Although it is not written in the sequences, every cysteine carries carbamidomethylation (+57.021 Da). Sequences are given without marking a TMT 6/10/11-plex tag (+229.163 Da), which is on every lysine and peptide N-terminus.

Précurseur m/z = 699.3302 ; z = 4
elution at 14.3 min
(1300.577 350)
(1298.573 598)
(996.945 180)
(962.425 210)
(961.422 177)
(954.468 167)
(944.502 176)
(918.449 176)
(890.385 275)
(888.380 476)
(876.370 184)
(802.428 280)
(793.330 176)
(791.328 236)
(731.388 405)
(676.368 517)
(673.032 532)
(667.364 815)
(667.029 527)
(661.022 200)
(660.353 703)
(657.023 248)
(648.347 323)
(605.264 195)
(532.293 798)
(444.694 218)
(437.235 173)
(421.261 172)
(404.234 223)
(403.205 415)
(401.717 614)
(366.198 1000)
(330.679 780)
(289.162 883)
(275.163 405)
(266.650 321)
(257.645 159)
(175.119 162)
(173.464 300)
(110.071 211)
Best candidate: SSQQAAAAVSNDHPGANAPGESN[Deamidated]NNR
P(correct): 70%
Not ruled out: SSQQAAAAVSNDHPGANAPGESNN[Deamidated]NR, 25%
Positional isomers that this scan does not fully resolve.
Source protein: EDC4-like protein pdc1 beta-propeller domain-containing protein (CTHT_0007720, G0RYS4)
Location: 1094-1119
Observed mass: 2793.292 Da
Matched peaks, taking the likeliest candidate: 110.071: imm(H); 175.119: y1; 289.162: y2; 403.205: y3; 404.234: b2; 444.694: y8²⁺; 532.293: b3; 605.264: y5; 660.353: b4; 731.388: b5; 791.328: y7; 802.428: b6; 876.370: y17²⁺; 888.380: y8; 918.449: b17²⁺; 944.502: b8; 961.422: y19²⁺; 996.945: y20²⁺; 1298.573: y13

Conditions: The sample is from Thermochaetoides thermophila. Sample details: strain: CGMCC 3.17990; material: mycelium; medium: CCM medium; time: 3 days growth; temperature: 30, 50 and 55 °C mixed in one TMT set; fraction: 1. Digestion was done with trypsin. Fragmentation by HCD; spectra measured on Q Exactive Plus.